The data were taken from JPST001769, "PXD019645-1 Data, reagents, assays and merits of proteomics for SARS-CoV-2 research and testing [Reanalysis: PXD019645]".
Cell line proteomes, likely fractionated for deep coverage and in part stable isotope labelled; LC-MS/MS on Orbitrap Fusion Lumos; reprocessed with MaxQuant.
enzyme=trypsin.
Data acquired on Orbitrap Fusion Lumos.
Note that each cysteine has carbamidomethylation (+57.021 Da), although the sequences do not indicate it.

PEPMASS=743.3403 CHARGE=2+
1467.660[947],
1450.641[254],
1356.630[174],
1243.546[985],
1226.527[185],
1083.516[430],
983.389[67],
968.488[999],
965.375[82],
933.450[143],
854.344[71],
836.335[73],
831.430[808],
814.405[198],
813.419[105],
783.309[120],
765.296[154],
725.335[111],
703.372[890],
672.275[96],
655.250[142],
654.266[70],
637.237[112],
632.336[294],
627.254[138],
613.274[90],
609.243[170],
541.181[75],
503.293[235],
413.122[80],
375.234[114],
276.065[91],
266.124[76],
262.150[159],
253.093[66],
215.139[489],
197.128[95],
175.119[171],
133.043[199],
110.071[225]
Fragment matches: 968.49 -> y8, 1243.55 -> y10, 703.37 -> y6, 831.43 -> y7, 215.14 -> a2, 1083.52 -> y9, 632.34 -> y5, 503.29 -> y4, 110.07 -> immonium H, 133.04 -> immonium C(cam), 814.41 -> y7-NH3, 1226.53 -> y10-NH3, 1356.63 -> y11, 175.12 -> y1, 262.15 -> y2, 765.30 -> b6-H2O, 655.25 -> b5, 627.25 -> a5, 783.31 -> b6, 375.23 -> y3, 637.24 -> b5-H2O, 813.42 -> y7-H2O, 276.07 -> internal CD, 613.27 -> y10-H2O++, 965.38 -> b8-H2O, 413.12 -> internal CDH, 266.12 -> internal HQ, 541.18 -> internal CDHQ, 836.34 -> b7-H2O, 854.34 -> b7, 983.39 -> b8, 253.09 -> internal DH
What it could be:
1. EICDHQAEQLSR (very strong)
Modifications: only the fixed ones
Formula: C59H96N20O23S
Matched intensity: 81%
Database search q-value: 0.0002
Measured neutral mass: 1484.666 Da
Residues the ladder does not order: none